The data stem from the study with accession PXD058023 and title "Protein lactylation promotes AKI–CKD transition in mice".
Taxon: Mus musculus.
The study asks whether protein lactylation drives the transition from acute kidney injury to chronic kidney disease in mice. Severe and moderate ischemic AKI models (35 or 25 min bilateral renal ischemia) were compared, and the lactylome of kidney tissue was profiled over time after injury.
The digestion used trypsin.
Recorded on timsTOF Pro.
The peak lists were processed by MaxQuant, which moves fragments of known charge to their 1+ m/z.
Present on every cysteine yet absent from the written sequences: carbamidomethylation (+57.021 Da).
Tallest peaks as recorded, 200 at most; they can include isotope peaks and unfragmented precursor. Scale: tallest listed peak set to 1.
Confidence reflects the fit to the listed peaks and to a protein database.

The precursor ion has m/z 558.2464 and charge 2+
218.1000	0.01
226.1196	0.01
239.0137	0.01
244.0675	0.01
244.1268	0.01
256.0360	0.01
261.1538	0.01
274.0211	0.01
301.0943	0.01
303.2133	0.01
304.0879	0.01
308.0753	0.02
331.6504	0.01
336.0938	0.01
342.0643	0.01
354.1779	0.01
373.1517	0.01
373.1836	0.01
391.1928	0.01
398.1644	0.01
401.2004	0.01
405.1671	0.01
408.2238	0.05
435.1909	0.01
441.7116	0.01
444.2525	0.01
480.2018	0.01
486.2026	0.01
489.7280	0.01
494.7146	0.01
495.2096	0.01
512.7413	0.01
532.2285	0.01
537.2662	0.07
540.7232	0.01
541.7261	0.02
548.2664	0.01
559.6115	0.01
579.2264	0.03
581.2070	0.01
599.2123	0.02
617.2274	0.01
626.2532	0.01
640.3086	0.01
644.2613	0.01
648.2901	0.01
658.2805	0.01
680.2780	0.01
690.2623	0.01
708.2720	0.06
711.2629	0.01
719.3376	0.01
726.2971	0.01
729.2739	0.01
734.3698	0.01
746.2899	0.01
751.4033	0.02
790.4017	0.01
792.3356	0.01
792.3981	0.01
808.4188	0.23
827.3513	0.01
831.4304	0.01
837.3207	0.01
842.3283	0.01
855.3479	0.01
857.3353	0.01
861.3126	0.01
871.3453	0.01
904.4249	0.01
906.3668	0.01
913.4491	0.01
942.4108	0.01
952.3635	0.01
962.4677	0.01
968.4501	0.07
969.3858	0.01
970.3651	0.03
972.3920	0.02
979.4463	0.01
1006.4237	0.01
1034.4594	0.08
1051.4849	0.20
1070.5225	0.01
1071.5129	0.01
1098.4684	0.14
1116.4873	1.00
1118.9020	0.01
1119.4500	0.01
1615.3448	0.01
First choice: M[Oxidation]CGK[hydroxyisobutyryl]EFNK (90%)
Chemical formula: C46H74N12O16S2; Calculated monoisotopic mass: 1114.4787 Da; Matched intensity: 26%; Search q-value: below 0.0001; From protein: Calbindin (Calb1, P12658); Location: 186-193; Species: Mus musculus
Fragment matches: y2 (261.15); y3 (408.22); y4 (537.27); y5 (751.40); y6 (808.42); y7 (968.45); b2 (308.08); b4 (579.23); b5 (708.27); b6 (855.35); b7 (969.39); y2-NH3 (244.13); y3-NH3 (391.19); y5-NH3 (734.37); y6-H2O (790.40); b3-CH4SO (301.09); b5-H2O (690.26); b6-H2O (837.32); b7-NH3 (952.36); a5 (680.28); int(GK[hydroxyisobutyryl]E) (401.20)